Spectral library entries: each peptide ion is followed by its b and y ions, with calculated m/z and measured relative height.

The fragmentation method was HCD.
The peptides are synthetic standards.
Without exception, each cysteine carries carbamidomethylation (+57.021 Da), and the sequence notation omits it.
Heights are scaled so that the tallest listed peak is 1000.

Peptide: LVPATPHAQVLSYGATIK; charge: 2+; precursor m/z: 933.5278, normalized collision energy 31
147.113 = 60 "y1" / 213.160 = 70 "b2" / 260.197 = 60 "y2" / 361.245 = 50 "y3" / 432.282 = 10 "y4" / 482.297 = 20 "b5" / 489.303 = 50 "y5" / 644.356 = 140 "y12^2" / 652.366 = 40 "y6" / 692.883 = 490 "y13^2" /
739.398 = 80 "y7" / 743.407 = 90 "y14^2" / 827.452 = 1000 "y16^2" / 852.483 = 100 "y8" / 876.986 = 40 "y17^2" / 915.505 = 80 "b9" / 951.551 = 60 "y9" / 1014.573 = 10 "b10" / 1079.609 = 100 "y10" / 1150.647 = 140 "y11" /
1287.706 = 60 "y12" / 1384.758 = 270 "y13" / 1485.806 = 20 "y14" / 1653.896 = 40 "y16"

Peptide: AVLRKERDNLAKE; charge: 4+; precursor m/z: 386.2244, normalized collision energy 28
148.060 = 150 "y1" / 171.113 = 50 "b2" / 276.155 = 30 "y2" / 347.193 = 20 "y3" / 420.234 = 30 "y10^3" / 457.928 = 1000 "y11^3" / 490.951 = 490 "y12^3" / 541.807 = 20 "b9^2" / 551.796 = 10 "y9^2" / 598.349 = 140 "b10^2" /
633.867 = 30 "b11^2"

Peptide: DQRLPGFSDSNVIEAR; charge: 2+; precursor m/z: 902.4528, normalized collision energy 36
175.119 = 160 "y1" / 244.093 = 110 "b2" / 246.156 = 330 "y2" / 375.199 = 30 "y3" / 400.194 = 150 "b3" / 488.283 = 20 "y4" / 513.278 = 80 "b4" / 587.351 = 20 "y5" / 609.281 = 20 "b11^2" / 646.318 = 50 "y12^2" /
658.815 = 30 "b12^2" / 701.394 = 20 "y6" / 780.910 = 40 "y14^2" / 788.426 = 340 "y7" / 814.421 = 30 "b7" / 844.939 = 1000 "y15^2" / 901.453 = 130 "b8" / 903.453 = 30 "y8" / 990.485 = 50 "y9" / 1016.480 = 130 "b9" /
1103.512 = 20 "b10" / 1137.553 = 20 "y10" / 1194.575 = 80 "y11" / 1217.555 = 60 "b11" / 1291.628 = 350 "y12" / 1316.623 = 40 "b12" / 1404.712 = 50 "y13" / 1558.750 = 40 "b14"

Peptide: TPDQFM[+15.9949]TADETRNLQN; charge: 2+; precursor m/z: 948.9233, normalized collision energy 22
199.108 = 40 "b2" / 261.119 = 230 "y2" / 314.135 = 90 "b3" / 374.203 = 40 "y3" / 442.193 = 130 "b4" / 488.246 = 50 "y4" / 589.262 = 110 "b5" / 644.347 = 100 "y5" / 728.330 = 30 "y12^2" / 736.297 = 120 "b6" /
745.395 = 120 "y6" / 762.325 = 40 "b13^2" / 792.360 = 80 "y13^2" / 818.867 = 170 "b14^2" / 837.345 = 60 "b7" / 849.873 = 80 "y14^2" / 882.896 = 1000 "b15^2" / 898.399 = 170 "y15^2" / 989.465 = 200 "y8" / 1023.409 = 100 "b9" /
1060.502 = 110 "y9" / 1152.451 = 50 "b10" / 1161.549 = 160 "y10" / 1308.585 = 130 "y11" / 1409.600 = 30 "b12" / 1455.653 = 80 "y12" / 1636.727 = 80 "b14"

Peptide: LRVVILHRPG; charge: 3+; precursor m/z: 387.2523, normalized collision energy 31
173.092 = 90 "y2" / 233.630 = 360 "y4^2" / 234.668 = 30 "b4^2" / 270.192 = 100 "b2" / 290.172 = 130 "y5^2" / 329.193 = 230 "y3" / 346.714 = 20 "y6^2" / 369.261 = 230 "b3" / 466.252 = 1000 "y4" / 468.329 = 820 "b4" /
494.332 = 20 "b8^2" / 523.833 = 10 "y9^2" / 579.336 = 460 "y5" / 581.413 = 490 "b5" / 692.420 = 60 "y6" / 694.497 = 80 "b6"